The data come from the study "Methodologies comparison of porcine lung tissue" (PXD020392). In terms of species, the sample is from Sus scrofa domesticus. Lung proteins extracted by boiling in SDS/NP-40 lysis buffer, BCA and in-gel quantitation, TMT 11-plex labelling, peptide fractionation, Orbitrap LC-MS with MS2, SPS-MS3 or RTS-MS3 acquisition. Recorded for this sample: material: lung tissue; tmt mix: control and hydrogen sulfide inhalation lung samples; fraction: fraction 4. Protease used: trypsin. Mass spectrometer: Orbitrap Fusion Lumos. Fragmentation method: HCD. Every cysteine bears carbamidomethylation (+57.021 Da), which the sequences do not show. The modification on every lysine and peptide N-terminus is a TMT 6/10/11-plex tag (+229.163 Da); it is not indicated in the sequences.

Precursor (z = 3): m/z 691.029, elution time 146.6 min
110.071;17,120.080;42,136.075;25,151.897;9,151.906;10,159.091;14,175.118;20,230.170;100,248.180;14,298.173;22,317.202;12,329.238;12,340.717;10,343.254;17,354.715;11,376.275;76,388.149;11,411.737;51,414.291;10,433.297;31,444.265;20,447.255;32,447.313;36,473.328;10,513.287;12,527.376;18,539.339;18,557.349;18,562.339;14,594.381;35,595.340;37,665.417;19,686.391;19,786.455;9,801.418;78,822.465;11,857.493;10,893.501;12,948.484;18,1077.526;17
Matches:
* VDLEDFENNTAFAK | 0.99
Modified residues: only the fixed ones
Formula: C87[13C]8H145N19[15N]2O30
Theoretical neutral mass: 2070.0675 Da
Explained intensity: 53%
Bond coverage: 11 of 13
Observed mass: 2070.065 Da
Order taken from the database: N8-T10
Assigned peaks: 120.08 is imm(F), 230.17 is cleaved tag, 329.24 is b1, 376.28 is y1, 444.27 is b2, 447.31 is y2, 539.34 is b3-H2O, 557.35 is b3, 594.38 is y3, 665.42 is y4, 686.39 is b4, 801.42 is b5, 948.48 is b6, 1077.53 is b7